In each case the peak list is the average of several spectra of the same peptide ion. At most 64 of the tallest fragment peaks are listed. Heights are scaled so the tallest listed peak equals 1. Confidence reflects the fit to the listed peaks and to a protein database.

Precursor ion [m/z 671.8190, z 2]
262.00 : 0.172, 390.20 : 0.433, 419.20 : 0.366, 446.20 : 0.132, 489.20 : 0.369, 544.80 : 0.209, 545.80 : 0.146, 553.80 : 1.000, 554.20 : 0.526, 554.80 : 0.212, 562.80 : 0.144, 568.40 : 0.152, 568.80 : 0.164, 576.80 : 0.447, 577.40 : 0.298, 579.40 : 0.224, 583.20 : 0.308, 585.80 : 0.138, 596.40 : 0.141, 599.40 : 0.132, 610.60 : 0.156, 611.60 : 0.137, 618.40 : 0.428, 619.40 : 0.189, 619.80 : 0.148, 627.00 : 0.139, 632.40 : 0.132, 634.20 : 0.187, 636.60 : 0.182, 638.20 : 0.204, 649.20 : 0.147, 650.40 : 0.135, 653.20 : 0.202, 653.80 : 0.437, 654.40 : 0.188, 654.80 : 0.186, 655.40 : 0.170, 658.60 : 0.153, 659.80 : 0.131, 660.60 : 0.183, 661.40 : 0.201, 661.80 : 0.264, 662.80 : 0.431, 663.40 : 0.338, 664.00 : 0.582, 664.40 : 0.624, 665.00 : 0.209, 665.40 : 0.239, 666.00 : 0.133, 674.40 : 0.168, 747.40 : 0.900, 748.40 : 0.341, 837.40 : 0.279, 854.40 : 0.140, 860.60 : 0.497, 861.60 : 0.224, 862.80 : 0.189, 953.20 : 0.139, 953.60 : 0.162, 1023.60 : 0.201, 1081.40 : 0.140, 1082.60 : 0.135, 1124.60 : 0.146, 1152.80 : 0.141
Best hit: MSTYLEEVQSR (almost certain, 99%)
Mods: none
Molecular formula: C56H91N15O21S
Calculated mass: 1341.6235 Da
Share of listed intensity explained: 30%
Cleavages seen: 8 of 10
Assigned peaks:
390.20: y3
489.20: y4
562.80: y9^2+
596.40: b5
618.40: y5
619.40: y5 13C
662.80: precursor-H2O^2+
747.40: y6
748.40: y6 13C
854.40: b7
860.60: y7
861.60: y7 13C
953.60: b8
1023.60: y8
1081.40: b9
1124.60: y9

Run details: Sample origin: Danio rerio. Frag. method: CID. Fragment masses are of low resolution, good to about 0.5 m/z.